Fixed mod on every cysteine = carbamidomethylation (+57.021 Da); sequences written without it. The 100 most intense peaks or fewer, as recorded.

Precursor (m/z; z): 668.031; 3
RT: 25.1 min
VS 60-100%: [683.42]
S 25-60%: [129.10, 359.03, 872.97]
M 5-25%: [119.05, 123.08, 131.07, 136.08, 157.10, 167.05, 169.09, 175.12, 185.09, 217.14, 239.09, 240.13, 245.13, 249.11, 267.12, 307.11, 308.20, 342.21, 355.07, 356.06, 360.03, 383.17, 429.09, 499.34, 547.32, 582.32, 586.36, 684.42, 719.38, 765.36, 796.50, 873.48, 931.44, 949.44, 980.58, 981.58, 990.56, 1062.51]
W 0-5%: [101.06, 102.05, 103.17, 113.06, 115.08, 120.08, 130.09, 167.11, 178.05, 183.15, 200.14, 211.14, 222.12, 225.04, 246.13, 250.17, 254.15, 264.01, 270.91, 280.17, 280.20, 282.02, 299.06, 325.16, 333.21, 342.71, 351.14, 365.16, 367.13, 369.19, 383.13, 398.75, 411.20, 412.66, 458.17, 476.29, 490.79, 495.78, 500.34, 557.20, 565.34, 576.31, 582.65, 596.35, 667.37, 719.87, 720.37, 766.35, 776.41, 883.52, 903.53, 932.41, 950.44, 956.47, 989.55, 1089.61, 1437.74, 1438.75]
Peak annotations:
mz,ion
102.05,a1
175.12,y1
240.13,b2-H2O
250.17,y4²⁺
308.20,PPL internal
333.21,y6-H2O²⁺
342.21,y6²⁺
342.71,y6²⁺ 13C
398.75,y7²⁺
458.17,PACE internal
476.29,PPLPA internal
490.79,y9²⁺
499.34,y4
500.34,y4 13C
547.32,b5-H2O
565.34,b5
582.32,y16³⁺
582.65,y16³⁺ 13C
586.36,y5
683.42,y6
684.42,y6 13C
719.38,y13²⁺
796.50,y7
872.97,y16²⁺
873.48,y16²⁺ 13C
883.52,y8
980.58,y9
981.58,y9 13C
1437.74,y13
1438.75,y13 13C
Best hit: EKPPLPACEPSLPSPKVR
Conf.: 99%
Modified residues: only the fixed ones | Elemental formula: C89H148N24O26S | Theoretical neutral mass: 2001.0717 Da | Intensity explained: 43% | Bonds covered: 9 of 17 | From protein: Cylicin-1 (CYLC1, P35663) | Precursor neutral mass: 2001.071 Da | Residues whose order the peaks leave open: E1-K2, P3-L5, P6-E9, P15-V17

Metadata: Source species: Homo sapiens. Experimental condition: material: ejaculated spermatozoa. Digest: trypsin. MS/MS fragmentation: HCD.